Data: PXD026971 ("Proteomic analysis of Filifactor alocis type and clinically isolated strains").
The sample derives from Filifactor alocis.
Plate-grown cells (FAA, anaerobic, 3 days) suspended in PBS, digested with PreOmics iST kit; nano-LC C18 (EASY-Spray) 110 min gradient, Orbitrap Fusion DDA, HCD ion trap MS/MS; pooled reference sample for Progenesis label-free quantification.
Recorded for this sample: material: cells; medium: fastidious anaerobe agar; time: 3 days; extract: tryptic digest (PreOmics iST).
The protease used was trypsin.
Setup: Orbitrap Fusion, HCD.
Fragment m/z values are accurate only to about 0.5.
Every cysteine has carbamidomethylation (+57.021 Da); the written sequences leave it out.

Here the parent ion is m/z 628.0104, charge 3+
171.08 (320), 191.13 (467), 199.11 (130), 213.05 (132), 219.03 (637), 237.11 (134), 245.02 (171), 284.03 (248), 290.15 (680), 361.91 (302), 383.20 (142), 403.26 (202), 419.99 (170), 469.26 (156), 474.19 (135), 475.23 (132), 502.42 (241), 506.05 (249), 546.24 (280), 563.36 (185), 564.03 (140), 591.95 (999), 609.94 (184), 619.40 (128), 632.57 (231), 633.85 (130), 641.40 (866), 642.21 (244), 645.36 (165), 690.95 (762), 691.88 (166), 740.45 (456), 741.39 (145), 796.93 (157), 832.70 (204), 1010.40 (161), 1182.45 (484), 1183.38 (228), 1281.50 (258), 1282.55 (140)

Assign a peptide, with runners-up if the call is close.
FAALVVVGDGNGHVALGTGK 0.99

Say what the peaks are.
- y13^2, 591.95
- y14^2, 641.40
- y15^2, 690.95
- b3, 290.15
- b2, 219.03
- y13, 1182.45
- a2, 191.13
- y16^2, 740.45
- y4, 361.91
- y6, 546.24
- y14, 1281.50
- y11^2, 506.05
- b5, 502.42
- y13 iso1, 1183.38
- y18^2, 832.70
- b4, 403.26
- y12^2, 563.36
- y7, 645.36
- y11, 1010.40
- y17^2, 796.93
- y14 iso1, 1282.55
- a5, 474.19
- b13^2, 619.40

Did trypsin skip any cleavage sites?
None were missed.